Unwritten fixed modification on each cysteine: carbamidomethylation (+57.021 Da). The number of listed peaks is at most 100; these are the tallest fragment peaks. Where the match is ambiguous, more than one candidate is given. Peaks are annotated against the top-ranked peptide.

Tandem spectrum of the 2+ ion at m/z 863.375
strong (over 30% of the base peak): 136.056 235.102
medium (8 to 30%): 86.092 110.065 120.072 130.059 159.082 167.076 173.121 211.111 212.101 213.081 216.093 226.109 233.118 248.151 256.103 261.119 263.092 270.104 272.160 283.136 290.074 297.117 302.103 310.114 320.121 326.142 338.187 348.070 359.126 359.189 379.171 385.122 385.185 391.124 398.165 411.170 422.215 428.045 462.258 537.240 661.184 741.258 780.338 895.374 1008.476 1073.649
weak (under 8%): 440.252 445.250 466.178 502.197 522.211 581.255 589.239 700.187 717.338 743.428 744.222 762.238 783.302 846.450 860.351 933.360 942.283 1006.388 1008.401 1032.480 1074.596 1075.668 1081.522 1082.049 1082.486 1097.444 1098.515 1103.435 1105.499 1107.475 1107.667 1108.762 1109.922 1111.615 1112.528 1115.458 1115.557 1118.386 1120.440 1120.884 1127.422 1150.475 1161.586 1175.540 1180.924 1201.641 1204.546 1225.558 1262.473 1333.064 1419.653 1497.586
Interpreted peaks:
- y2, 248.151
- y4, 537.240
- y6, 780.338
- y7, 895.374
- y8, 1008.476
- b2, 263.092
- b3, 320.121
- y3-H2O, 359.189
- y9-NH3++, 589.239
- b3-H2O, 302.103
- a2, 235.102
First choice: DFGPDWLDGWCETK
Estimated probability: 0.99
Mods: only the fixed ones; Molecular formula: C78H104N18O25S; Share of listed intensity explained: 18%; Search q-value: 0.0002; Precursor neutral mass: 1724.735 Da; Order not shown by the fragments: D1-F2, P4-W6, G9-W10, C11-E12, T13-K14

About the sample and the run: Phosphoproteomic-style LC-MS/MS runs of what is probably Klebsiella pneumoniae, with peptides enriched by hydroxy acid-modified metal oxide chromatography (HAMMOC). Runs include enriched samples, a precipitate fraction and a magA-labelled sample set, each in duplicate. Phosphopeptide enrichment by HAMMOC (hydroxy acid-modified metal oxide chromatography) followed by LC-MS/MS; some runs analyse a precipitate fraction. Digestion protease: trypsin.